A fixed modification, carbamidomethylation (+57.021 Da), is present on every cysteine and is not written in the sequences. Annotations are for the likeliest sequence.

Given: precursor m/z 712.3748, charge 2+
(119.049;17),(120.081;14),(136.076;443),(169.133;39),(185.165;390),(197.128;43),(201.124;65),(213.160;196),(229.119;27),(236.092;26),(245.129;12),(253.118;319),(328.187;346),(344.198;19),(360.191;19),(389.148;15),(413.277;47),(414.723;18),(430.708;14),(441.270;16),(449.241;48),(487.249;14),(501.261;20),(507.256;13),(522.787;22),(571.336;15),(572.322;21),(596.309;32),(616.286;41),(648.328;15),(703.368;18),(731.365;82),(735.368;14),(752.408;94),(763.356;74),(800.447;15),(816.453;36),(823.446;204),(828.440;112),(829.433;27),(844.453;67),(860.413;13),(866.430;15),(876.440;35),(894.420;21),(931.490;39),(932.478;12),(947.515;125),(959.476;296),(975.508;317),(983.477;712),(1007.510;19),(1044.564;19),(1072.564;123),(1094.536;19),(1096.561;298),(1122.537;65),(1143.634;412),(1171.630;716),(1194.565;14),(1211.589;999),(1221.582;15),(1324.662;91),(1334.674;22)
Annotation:
m/z 253.12: y2
m/z 449.24: y4
m/z 596.31: y5
m/z 752.41: y6
m/z 823.45: y7
m/z 983.48: y8
m/z 1096.56: y9
m/z 1211.59: y10
m/z 1324.66: y11
m/z 213.16: b2
m/z 328.19: b3
m/z 441.27: b4
m/z 828.44: b7
m/z 414.72: b7++
m/z 975.51: b8
m/z 1072.56: b9
m/z 1171.63: b10
m/z 1194.57: y10-NH3
m/z 185.17: a2
m/z 413.28: a4
m/z 800.45: a7
m/z 947.52: a8
m/z 1044.56: a9
m/z 1143.63: a10
m/z 703.37: parent-H2O++
m/z 169.13: int(PV-CO)
m/z 197.13: int(PV)
m/z 201.12: int(LD-CO)
m/z 229.12: int(LD)
m/z 245.13: int(FP)
m/z 344.20: int(FPV)
m/z 360.19: int(PVY)
m/z 389.15: int(DIC)
m/z 501.26: int(ICAR)
m/z 120.08: immonium F
m/z 136.08: immonium Y
Top candidate: VLDICARFPVYA
Assignment confidence: confident, 99%
Chemical formula: C66H102N16O17S; Share of listed intensity explained: 86%; Bonds covered: 10 of 11; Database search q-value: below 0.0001; Observed mass: 1422.735 Da; Order taken from the database: Y11-A12

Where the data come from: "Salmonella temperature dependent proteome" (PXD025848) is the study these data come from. Source organism: Salmonella enterica subsp. enterica serovar Typhimurium str. 14028S. Cleaved with trypsin. The peptides were measured on Q Exactive.